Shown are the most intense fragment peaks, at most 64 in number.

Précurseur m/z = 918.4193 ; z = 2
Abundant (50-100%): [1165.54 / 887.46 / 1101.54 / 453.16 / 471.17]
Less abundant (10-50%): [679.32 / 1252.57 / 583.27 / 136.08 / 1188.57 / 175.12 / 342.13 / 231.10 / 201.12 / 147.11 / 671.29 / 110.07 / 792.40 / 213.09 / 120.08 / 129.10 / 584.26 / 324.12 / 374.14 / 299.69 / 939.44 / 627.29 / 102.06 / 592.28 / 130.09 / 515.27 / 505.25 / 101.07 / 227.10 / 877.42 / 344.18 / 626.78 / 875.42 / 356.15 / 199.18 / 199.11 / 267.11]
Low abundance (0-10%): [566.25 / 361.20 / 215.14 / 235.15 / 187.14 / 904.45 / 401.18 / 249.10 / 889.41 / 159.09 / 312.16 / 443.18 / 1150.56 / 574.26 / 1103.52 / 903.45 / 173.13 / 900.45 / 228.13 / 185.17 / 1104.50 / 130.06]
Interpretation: [-17.0265]-QETELSPEM[+15.9949]ISSGSWR [very strong, 99%]
Mods: cyclisation to pyroglutamate on the N-terminus and oxidation on M9
Formula: C77H118N20O30S
Mass error: +10.7 ppm
Share of listed intensity explained: 67%
Cleavages seen: 11 of 15
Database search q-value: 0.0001
From protein: Phenylalanine--tRNA ligase alpha subunit (FARSA, Q9Y285)
Position in protein: 188-203
Order not fixed by the main ion series: Q1-T3, P7-E8, G13-S14
Explained peaks: 1165.54: y10, 1101.54: y10-CH4SO, 453.16: b4-H2O, 471.17: b4, 679.32: y6, 1252.57: y11, 583.27: y10 2+, 1188.57: y11-CH4SO, 175.12: y1, 342.13: b3, 231.10: int(ET), 201.12: int(LS), 671.29: b6, 792.40: y7, 213.09: a2, 584.26: b5, 324.12: b3-H2O, 374.14: int(PEM[+15.9949]), 939.44: y8, 627.29: y11 2+ 13C, 102.06: imm E, 592.28: y5, 505.25: y4, 101.07: imm Q, 227.10: int(PE), 344.18: int(TEL), 626.78: y11 2+, 199.11: int(PE-CO), 566.25: b5-H2O, 361.20: y2, 159.09: imm W, 443.18: a4, 574.26: int(PEM[+15.9949]IS), 173.13: int(LS-CO)

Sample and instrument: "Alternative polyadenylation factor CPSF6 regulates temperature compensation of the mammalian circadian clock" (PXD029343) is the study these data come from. The biological material was derived from Homo sapiens. Conditions of this sample: strain: U-2 OS; material: cells. The peptides result from digestion with trypsin. Recorded with HCD fragmentation (instrument: Q Exactive HF).